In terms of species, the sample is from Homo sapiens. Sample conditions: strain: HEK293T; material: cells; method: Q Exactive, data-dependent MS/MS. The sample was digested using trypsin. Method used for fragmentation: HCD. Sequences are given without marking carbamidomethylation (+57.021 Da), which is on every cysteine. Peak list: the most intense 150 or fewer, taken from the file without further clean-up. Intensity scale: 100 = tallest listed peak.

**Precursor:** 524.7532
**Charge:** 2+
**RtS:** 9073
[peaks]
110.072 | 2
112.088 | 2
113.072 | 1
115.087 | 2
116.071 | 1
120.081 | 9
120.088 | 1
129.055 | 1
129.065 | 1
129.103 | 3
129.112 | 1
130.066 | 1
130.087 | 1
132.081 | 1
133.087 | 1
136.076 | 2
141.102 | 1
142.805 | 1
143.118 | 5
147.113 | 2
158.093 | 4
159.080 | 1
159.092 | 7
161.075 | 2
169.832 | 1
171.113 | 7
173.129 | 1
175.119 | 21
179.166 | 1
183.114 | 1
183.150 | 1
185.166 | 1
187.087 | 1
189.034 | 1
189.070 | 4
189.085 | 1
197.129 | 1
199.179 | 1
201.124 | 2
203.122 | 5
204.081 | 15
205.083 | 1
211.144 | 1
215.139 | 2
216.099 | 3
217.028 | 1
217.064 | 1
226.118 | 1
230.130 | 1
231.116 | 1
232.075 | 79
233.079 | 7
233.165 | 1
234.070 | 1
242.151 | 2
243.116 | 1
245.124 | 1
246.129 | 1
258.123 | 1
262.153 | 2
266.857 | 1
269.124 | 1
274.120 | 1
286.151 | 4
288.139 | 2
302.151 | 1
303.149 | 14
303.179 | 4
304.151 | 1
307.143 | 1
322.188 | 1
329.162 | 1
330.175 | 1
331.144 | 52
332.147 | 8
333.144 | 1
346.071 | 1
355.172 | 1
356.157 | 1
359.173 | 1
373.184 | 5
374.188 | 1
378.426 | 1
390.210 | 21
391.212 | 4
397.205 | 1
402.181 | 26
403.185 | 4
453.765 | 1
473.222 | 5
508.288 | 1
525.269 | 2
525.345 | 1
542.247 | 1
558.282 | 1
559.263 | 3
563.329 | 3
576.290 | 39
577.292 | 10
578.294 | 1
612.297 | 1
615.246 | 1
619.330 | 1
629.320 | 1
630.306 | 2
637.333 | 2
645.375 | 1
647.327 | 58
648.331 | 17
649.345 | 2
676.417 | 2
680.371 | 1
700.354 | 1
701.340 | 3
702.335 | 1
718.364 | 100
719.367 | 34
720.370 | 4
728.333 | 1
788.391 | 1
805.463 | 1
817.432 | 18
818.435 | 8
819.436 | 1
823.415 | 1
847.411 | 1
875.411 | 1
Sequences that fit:
1. [Carbamyl]-GMVAAWSQR (confidence 0.99)
PTMs: carbamylation on the N-terminus
Elemental formula: C44H69N15O13S
Theoretical neutral mass: 1047.4920 Da
Error: -0.1 ppm
From protein: Ribosyldihydronicotinamide dehydrogenase [quinone] (NQO2, P16083)
Location: 203-211
Protein's organism: Homo sapiens
Stretches of unproven order: G1-M2
Assignments: 112.088 is imm R-NH3 | 129.112 is imm R | 143.118 is internal VA-CO | 158.093 is y1-NH3 | 159.092 is imm W | 171.113 is internal VA | 175.119 is y1 | 203.122 is internal MV-CO | 204.081 is a2 | 205.083 is a2 isotope | 216.099 is internal SQ | 230.130 is internal AW-CO | 231.116 is internal MV | 232.075 is b2 | 233.079 is b2 isotope | 242.151 is internal VAA | 258.123 is internal AW | 274.120 is internal WS | 286.151 is y2-NH3 | 302.151 is internal MVA | 303.149 is a3 | 303.179 is y2 | 304.151 is a3 isotope | 329.162 is internal AAW | 331.144 is b3 | 332.147 is b3 isotope | 373.184 is y3-NH3 | 374.188 is a4 | 390.210 is y3 | 391.212 is y3 isotope | 402.181 is b4 | 403.185 is b4 isotope | 473.222 is b5 | 558.282 is y4-H2O | 559.263 is y4-NH3 | 576.290 is y4 | 577.292 is y4 isotope | 578.294 is y4 2nd isotope | 629.320 is y5-H2O | 630.306 is y5-NH3 | 647.327 is y5 | 648.331 is y5 isotope | 700.354 is y6-H2O | 701.340 is y6-NH3 | 718.364 is y6 | 719.367 is y6 isotope | 720.370 is y6 2nd isotope | 817.432 is y7 | 818.435 is y7 isotope | 819.436 is y7 2nd isotope